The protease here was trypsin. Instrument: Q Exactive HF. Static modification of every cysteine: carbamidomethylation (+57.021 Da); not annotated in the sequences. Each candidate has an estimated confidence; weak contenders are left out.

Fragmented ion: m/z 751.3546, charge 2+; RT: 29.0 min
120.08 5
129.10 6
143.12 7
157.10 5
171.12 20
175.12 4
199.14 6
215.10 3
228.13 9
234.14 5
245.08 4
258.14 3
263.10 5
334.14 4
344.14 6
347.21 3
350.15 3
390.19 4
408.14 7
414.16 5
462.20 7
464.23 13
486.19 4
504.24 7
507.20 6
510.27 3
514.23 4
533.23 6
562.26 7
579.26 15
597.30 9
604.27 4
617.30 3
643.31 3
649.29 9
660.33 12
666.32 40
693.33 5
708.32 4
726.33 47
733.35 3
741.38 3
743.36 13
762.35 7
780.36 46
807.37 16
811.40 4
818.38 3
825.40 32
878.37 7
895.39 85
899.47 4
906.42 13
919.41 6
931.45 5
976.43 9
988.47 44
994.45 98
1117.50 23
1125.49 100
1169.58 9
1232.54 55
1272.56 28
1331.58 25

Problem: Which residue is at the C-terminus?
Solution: Lysine, symbol K.

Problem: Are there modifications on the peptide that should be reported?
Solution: None.

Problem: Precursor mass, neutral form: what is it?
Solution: 1500.695 Da, where the mass equals 2 times (m/z − 1.00728).

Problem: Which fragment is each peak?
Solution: 234.14 y2, 464.23 y4, 579.26 y5, 726.33 y6, 825.40 y7, 1117.50 y9, 1331.58 y11, 129.10 y1-H2O, 708.32 y6-H2O, 143.12 a2, 344.14 VDE internal, 408.14 DEY internal, 120.08 immonium F

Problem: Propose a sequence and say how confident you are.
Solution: AVVDEYVFDTESK (confident)
Probably co-isolated: VVISAPSNDAPM(+15.99)FVM(+15.99)GVNNEK, 3+, precursor 751.03. Ions: 199.14 b2, 390.19 y3, 504.24 y4, 660.33 y6, 807.37 y7